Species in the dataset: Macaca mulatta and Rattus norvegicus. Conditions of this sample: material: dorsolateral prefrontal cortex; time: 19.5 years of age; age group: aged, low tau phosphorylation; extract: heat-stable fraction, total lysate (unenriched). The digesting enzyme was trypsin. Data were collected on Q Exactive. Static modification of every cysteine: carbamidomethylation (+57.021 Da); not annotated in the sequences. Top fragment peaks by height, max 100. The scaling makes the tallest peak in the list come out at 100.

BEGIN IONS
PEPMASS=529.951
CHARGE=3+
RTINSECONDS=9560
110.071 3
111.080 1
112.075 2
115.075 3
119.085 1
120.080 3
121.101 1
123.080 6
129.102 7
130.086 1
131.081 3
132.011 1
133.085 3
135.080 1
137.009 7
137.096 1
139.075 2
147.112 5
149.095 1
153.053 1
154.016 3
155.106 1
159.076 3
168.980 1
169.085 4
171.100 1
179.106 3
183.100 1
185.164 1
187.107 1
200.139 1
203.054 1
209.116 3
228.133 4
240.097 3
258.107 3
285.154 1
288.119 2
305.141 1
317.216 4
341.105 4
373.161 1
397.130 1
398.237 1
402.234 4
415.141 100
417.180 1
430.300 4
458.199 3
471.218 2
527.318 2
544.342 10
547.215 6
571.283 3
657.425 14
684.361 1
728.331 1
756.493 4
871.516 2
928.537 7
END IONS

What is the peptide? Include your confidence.
SAEQMIGDVINLGLK
P(correct): 99%

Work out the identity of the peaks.
y1: 147.112
y3: 317.216
y4: 430.300
y5: 544.342
y6: 657.425
y7: 756.493
y8: 871.516
y9: 928.537
b2: 159.076
b3: 288.119
b5: 547.215
y1-H2O: 129.102
y1-NH3: 130.086
y5-NH3: 527.318
a2: 131.081
int(NLG): 285.154
int(INLG): 398.237
int(MIGD): 417.180

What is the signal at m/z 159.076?
That peak, m/z 159.076, is b2: the first 2 residues (SA), charge 1+.

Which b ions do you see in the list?
b2, b3 and b5.